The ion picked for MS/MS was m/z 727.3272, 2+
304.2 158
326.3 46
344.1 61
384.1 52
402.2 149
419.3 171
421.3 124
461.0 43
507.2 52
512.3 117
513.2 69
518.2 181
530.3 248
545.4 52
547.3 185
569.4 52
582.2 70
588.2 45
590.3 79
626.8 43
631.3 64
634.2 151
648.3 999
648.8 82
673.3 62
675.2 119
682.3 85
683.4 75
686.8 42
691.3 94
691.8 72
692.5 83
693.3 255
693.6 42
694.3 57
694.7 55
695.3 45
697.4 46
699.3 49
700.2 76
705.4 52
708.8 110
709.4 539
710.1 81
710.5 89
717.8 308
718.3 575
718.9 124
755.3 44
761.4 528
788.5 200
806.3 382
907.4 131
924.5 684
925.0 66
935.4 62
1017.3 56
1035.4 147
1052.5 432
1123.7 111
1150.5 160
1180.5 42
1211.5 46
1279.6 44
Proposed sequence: ADSGAQYITQDER (confidence 99%)
Modified residues: none
Molecular formula: C59H92N18O25
Calculated mass: 1452.6481 Da
Error: -5.7 ppm
Explained intensity: 65%
Bond coverage: 12 of 12
Protein match: Amine oxidase domain-containing protein (AB1Y20_021682, A0AB34JMX2)
Species: Prymnesium parvum
Observed mass: 1452.640 Da
Order not shown by the fragments: none
Peaks accounted for: [(648.3, "y5"), (924.5, "y7"), (718.3, "precursor-H2O++"), (761.4, "y6"), (1052.5, "y8"), (806.3, "b8"), (693.3, "b7"), (530.3, "b6"), (788.5, "b8-H2O"), (547.3, "y4"), (419.3, "y3"), (1150.5, "b11"), (304.2, "y2"), (634.2, "y11++"), (402.2, "b5"), (1035.4, "b10"), (907.4, "b9"), (675.2, "b7-H2O"), (512.3, "b6-H2O"), (1123.7, "y9"), (691.8, "y12++"), (631.3, "y5-NH3"), (384.1, "b5-H2O"), (1279.6, "b12"), (1180.5, "y10")]

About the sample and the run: This one is from Prymnesium parvum. Enzymatic digestion was performed using trypsin. Spectra were acquired by CID fragmentation; the instrument was Orbitrap Fusion. Fragments were measured at unit resolution, so match them within 0.5 m/z.